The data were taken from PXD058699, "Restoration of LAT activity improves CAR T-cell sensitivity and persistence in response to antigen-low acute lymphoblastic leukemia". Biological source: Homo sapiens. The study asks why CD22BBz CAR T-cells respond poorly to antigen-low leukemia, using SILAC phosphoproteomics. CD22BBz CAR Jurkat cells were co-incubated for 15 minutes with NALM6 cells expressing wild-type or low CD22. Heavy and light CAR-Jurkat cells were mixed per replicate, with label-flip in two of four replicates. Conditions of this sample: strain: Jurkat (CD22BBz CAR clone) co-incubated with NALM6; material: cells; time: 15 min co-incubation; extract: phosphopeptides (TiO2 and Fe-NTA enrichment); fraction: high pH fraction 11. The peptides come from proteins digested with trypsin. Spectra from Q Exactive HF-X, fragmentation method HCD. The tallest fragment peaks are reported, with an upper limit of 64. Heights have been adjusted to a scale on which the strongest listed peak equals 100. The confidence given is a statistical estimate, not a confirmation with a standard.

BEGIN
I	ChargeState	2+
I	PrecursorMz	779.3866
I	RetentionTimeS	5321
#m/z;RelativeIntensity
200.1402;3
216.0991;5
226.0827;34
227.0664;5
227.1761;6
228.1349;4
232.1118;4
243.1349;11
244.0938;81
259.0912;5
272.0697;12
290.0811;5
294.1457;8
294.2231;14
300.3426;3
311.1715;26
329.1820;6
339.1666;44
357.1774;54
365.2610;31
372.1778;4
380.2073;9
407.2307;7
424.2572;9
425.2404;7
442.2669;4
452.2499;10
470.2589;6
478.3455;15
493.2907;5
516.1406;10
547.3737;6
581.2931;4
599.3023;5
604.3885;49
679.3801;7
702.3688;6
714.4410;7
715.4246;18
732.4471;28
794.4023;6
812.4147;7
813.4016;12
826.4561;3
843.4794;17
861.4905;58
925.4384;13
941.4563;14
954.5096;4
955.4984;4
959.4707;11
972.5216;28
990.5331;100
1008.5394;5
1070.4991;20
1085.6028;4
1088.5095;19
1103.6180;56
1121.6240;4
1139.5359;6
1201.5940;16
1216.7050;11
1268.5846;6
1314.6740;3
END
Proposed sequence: ENLLEEQGS(ph)IALR(+6) (prob. 0.99)
Monoisotopic mass: 1556.7543 Da
Precursor error: +2.8 ppm
Matched intensity: 77%
Bonds covered: 8 of 12
Source protein: Spectrin alpha chain, non-erythrocytic 1 (SPTAN1, Q13813)
Position in protein: 1033-1045
Organism: Homo sapiens
Residues whose order the peaks leave open: E1-N2, E6-Q7, G8-S9, L12-R13
Identified fragments:
m/z 200.1402: internal NL-CO
m/z 216.0991: a2
m/z 226.0827: b2-H2O
m/z 227.0664: b2-NH3
m/z 227.1761: internal LL
m/z 228.1349: internal NL
m/z 243.1349: internal LE
m/z 244.0938: b2
m/z 259.0912: internal EE
m/z 294.2231: y2
m/z 329.1820: a3
m/z 339.1666: b3-H2O
m/z 357.1774: b3
m/z 365.2610: y3
m/z 372.1778: internal LEE
m/z 442.2669: a4
m/z 452.2499: b4-H2O
m/z 470.2589: b4
m/z 478.3455: y4
m/z 547.3737: y5-H3PO4
m/z 581.2931: b5-H2O
m/z 599.3023: b5
m/z 604.3885: y6-H3PO4
m/z 702.3688: y6
m/z 732.4471: y7-H3PO4
m/z 812.4147: y7-H2O
m/z 813.4016: y7-NH3
m/z 861.4905: y8-H3PO4
m/z 941.4563: y8-H2O
m/z 959.4707: y8
m/z 990.5331: y9-H3PO4
m/z 1070.4991: y9-H2O
m/z 1088.5095: y9
m/z 1103.6180: y10-H3PO4
m/z 1201.5940: y10
m/z 1216.7050: y11-H3PO4
m/z 1314.6740: y11